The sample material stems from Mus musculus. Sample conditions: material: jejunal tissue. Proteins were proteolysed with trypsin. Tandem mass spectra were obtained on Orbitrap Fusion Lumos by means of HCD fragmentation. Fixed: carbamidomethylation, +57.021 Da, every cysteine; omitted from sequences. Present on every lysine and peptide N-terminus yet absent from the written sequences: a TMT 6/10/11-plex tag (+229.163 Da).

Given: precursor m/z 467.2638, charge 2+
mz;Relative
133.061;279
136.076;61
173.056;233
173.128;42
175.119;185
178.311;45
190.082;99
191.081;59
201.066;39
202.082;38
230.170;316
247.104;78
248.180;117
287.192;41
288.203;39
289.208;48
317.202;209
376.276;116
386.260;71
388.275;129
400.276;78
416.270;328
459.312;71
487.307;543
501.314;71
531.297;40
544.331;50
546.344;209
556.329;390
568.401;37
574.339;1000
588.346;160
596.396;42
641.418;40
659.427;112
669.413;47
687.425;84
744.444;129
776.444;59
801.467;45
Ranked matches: {"SVASIGGN": 0.99}
Modifications: only the fixed ones; Monoisotopic mass: 932.5130 Da; Precursor mass error: +0.1 ppm; Intensity explained: 75%; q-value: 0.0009; Organism: Mus musculus; Precursor neutral mass: 932.513 Da; Termini: one end was not made by the enzyme
Labelled peaks: y1 = 133.061; y2-NH3 = 173.056; y2 = 190.082; whole tag = 230.170; y3 = 247.104; a1 = 289.208; b1 = 317.202; a2 = 388.275; b2 = 416.270; a3 = 459.312; b3 = 487.307; a4 = 546.344; b4-H2O = 556.329; b4 = 574.339; a5 = 659.427; b5-H2O = 669.413; b5 = 687.425; b6 = 744.444; b7 = 801.467